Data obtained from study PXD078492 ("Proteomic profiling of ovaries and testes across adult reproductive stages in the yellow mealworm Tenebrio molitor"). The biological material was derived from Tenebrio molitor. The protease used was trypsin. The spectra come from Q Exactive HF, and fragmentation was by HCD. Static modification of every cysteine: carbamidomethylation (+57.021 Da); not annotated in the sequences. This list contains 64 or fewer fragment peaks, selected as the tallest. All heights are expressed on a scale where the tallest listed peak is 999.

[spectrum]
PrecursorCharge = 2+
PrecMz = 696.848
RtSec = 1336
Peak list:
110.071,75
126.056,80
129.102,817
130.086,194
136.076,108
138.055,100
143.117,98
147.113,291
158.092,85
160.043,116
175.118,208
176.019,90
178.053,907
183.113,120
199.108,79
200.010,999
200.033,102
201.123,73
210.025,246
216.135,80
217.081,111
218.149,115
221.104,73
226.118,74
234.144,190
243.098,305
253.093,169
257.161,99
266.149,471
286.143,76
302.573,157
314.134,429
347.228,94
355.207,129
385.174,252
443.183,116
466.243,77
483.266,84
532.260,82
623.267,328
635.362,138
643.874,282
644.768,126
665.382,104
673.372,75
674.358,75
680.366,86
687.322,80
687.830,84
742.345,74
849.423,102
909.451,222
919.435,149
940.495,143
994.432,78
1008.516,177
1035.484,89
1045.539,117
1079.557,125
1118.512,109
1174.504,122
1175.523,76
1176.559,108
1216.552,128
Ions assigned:
147.113 → y(1)
665.382 → y(5)
909.451 → y(7)
1008.516 → y(8)
1079.557 → y(9)
243.098 → b(2)
314.134 → b(3)
385.174 → b(4)
1118.512 → b(10)
129.102 → y(1)-H2O
130.086 → y(1)-NH3
257.161 → y(2)-H2O
286.143 → a(3)
687.830 → parent-H2O^2+
110.071 → imm(H)
Proposed peptide: (+42.01)-AEAAVEDRPHQK, 0.99
Theoretical neutral mass: 1391.6793 Da
Intensity explained: 30%
Cleavages seen: 7 of 11
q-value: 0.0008
Residues whose order the peaks leave open: A1-E2, E6-D7, R8-H10